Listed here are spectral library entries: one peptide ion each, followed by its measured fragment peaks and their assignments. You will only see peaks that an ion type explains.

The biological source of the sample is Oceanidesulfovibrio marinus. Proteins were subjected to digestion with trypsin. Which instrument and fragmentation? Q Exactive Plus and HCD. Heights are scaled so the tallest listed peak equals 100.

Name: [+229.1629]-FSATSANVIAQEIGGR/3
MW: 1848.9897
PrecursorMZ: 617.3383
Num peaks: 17
101.0712 24 immonium Q
120.0809 31 immonium F
175.1186 14 y1
230.1700 59 tag ion
289.1613 41 y3
402.2453 32 y4
531.2880 22 y5
535.3066 18 b3
636.3545 20 b4
659.3474 32 y6
705.3749 21 b5-18
723.3860 29 b5
730.3835 100 y7
794.4244 27 b6
843.4675 66 y8
908.4674 80 b7
1007.5366 22 b8
Conf.: 0.99

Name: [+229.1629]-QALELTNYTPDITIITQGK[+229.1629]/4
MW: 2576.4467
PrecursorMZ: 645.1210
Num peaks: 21
102.0553 13 immonium E
136.0755 43 immonium Y
230.1699 37 tag ion
326.1705 22 int(PDI)
331.7053 10 y4^2+
376.2749 30 y1
427.2184 19 int(TPDI)
429.2668 16 b2
433.2964 100 y2
540.3010 11 int(PDITI)
542.3493 17 b3
544.3281 12 y3-17
561.3550 44 y3
662.4021 62 y4
671.3914 61 b4
775.4854 24 y5
784.4764 27 b5
867.5115 9 b6-18
885.5239 12 b6
999.5687 19 b7
1263.6815 16 b9
Conf.: 0.99

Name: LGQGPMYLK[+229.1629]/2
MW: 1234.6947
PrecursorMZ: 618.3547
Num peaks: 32
101.0712 30 immonium Q
104.0531 7 immonium M
136.0753 4 immonium Y
143.1174 5 a2
153.1020 6 b2-18
155.0812 14 int(GP)
158.0920 5 int(GQ-28)
171.1124 16 b2
186.0871 13 int(GQ)
201.1052 14 int(PM-28)
229.1002 13 int(PM)
230.1697 32 tag ion
243.1082 10 int(GQG)
271.1761 5 a3
281.1602 4 b3-18
286.1212 8 int(GPM)
299.1701 14 b3
338.1808 7 b4-18
356.1917 9 b4
376.2745 90 y1
392.1628 5 int(PMY)
440.7607 15 y5^2+
449.1836 5 int(GPMY)
469.2711 6 y6^2+
489.3586 100 y2
553.2974 3 y8-17^2+
609.3514 6 precursor-18^2+
652.4219 70 y3
783.4621 20 y4
880.5156 44 y5
937.5364 43 y6
1048.5708 3 y7-17
Conf.: 0.99

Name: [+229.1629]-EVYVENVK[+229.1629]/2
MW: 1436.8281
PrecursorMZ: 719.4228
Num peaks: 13
136.0751 4 immonium Y
230.1698 73 tag ion
331.2168 4 a1
359.2115 15 b1
376.2748 100 y1
458.2802 13 b2
589.3857 5 y3
621.3452 9 b3
817.4971 4 y5
849.4539 6 b5
980.5580 5 y6
1062.5566 5 b7
1079.6256 5 y7
Conf.: 0.95

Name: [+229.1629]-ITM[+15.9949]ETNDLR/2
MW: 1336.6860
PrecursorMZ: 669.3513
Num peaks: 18
112.0871 1 immonium R-17
158.0921 3 y1-17
175.1185 14 y1
230.1696 12 tag ion
271.1750 3 y2-17
288.2021 74 y2
315.2581 5 a1
343.2530 8 b1
416.3057 1 a2
444.2995 2 b2
618.3190 3 y5
637.3499 100 precursor-64^2+
656.3818 3 b4-64
660.3444 2 precursor-18^2+
720.3784 1 b4
931.4478 3 y8-64
986.4973 22 b7-64
1050.4948 9 b7
Conf.: 0.99

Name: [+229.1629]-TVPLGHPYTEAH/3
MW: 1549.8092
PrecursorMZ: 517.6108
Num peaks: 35
110.0714 100 immonium H
136.0755 9 immonium Y
156.0765 46 y1
167.0925 9 int(GH-28)
195.0871 3 int(GH)
209.1027 3 y2-18
227.1134 14 y2
230.1697 15 tag ion
233.1279 9 int(PY-28)
261.1229 5 int(PY)
302.1337 3 int(TEA)
331.2167 5 b1
344.1588 4 int(PYT-18)
356.1556 2 y3
359.1626 8 y6^2+
362.1699 5 int(PYT)
402.2902 3 a2
417.7541 9 b6^2+
430.2854 24 b2
457.2019 6 y4
491.2116 4 int(PYTE)
547.8118 3 b8^2+
561.2745 3 y10^2+
562.2488 6 int(PYTEA)
589.3323 4 b9-18^2+
620.2653 4 y5
640.4212 9 b4
653.8520 3 b10-18^2+
662.8594 4 b10^2+
697.4433 40 b5
698.3772 2 b11^2+
699.3080 2 y6-18
717.3185 16 y6
806.5068 3 a6
834.5034 8 b6
Conf.: 0.99